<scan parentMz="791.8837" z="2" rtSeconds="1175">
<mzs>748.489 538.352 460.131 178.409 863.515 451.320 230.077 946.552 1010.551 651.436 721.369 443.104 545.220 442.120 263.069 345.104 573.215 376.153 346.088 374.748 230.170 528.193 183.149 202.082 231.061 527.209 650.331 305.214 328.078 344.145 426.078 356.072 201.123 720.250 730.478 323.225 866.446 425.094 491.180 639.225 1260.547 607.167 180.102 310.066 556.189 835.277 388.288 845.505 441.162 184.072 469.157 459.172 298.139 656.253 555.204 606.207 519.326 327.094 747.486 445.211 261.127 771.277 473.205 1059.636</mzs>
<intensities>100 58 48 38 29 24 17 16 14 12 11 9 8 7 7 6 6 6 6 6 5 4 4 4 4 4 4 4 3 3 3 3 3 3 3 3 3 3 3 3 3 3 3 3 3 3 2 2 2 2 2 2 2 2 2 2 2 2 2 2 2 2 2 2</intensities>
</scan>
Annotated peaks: y1 +K[+304.2071] (451.32), y2 +S (538.35), y3 +I (651.44), y4 +P (748.49), y5 +D (863.52), y6 +M[+15.9949] (1010.55), b2 +ND (230.08), b3 +D (345.10), b4 +D (460.13), b5 +I (573.22), b6 +M[+15.9949] (720.25), b7 +D (835.28), y4-H2O (730.48), y5-H2O (845.51), y6-CH4SO (946.55), y7-CH4SO (1059.64), b3-H2O (327.09), b3-NH3 (328.08), b4-H2O (442.12), b4-NH3 (443.10), b5-H2O (555.20), b5-NH3 (556.19), b6-CH4SO (656.25), b7-CH4SO (771.28), a2 (202.08), a5 (545.22), int IS (201.12), int DD (231.06), int IM[+15.9949] (261.13), int M[+15.9949]D (263.07), int DDI (344.15), int DDD (346.09), int DIM[+15.9949] (376.15), int DDDI (459.17), int IM[+15.9949]DP (473.21), int DDIM[+15.9949] (491.18), intact tag (305.21)
Putative IDs: {"NDDDIM[+15.9949]DPISK[+304.2071]": "99%"}
Calculated mass: 1581.7517 Da
Precursor error: +0.7 ppm
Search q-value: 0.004
Protein match: Serine/threonine-protein phosphatase 4 regulatory subunit 3A (PPP4R3A, Q6IN85)
Taxon: Homo sapiens
Neutral mass: 1581.753 Da
Residues whose order the peaks leave open: N1-D2

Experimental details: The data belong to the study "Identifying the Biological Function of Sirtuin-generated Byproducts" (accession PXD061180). Species sampled: Homo sapiens. Experimental condition: strain: HCT116; material: cell lysate; extract: soluble fraction after 48-58 °C heat gradient; multiplexed treatments: water control, O-acetyl-ADP-ribose, ADP-ribose, nicotinamide, NAD, AMP (1 mM each). Peptides were produced with trypsin as the protease. Spectra were acquired by HCD fragmentation; the instrument was Orbitrap Fusion Lumos.